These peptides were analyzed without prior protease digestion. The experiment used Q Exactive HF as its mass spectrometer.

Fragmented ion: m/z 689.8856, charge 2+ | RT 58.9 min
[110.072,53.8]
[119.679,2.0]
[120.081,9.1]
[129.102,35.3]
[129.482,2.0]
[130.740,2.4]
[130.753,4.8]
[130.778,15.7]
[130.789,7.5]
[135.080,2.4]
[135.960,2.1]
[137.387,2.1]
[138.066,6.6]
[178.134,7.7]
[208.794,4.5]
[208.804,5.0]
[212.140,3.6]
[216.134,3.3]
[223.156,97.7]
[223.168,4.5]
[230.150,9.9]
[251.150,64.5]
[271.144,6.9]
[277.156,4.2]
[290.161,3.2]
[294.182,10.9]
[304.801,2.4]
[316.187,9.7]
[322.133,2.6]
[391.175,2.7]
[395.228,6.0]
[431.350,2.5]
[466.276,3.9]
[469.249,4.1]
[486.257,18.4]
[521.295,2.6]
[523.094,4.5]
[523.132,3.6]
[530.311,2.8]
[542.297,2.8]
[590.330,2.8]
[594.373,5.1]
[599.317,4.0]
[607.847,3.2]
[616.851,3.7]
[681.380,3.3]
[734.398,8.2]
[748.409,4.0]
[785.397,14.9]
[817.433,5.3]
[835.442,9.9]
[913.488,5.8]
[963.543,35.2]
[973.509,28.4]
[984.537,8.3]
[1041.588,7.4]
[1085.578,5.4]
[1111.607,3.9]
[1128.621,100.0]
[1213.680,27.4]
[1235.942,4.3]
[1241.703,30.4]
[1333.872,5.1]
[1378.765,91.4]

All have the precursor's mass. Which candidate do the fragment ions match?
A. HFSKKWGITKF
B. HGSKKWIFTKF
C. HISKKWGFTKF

Answer: C

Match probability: 99%
Interpreted peaks: 110.072 immonium H, 120.081 immonium F, 212.140 internal TK-H2O, 216.134 internal SK, 223.156 a2, 230.150 internal TK, 251.150 b2, 277.156 y2-NH3, 294.182 y2, 391.175 internal WGF, 395.228 y3, 466.276 b4, 521.295 y8 2+, 530.311 internal SKKW, 542.297 y4, 594.373 b5, 599.317 y5, 681.380 prec-NH3 2+, 785.397 y6, 913.488 y7, 984.537 b8, 1041.588 y8, 1085.578 b9, 1128.621 y9, 1213.680 b10, 1241.703 y10, 1378.765 prec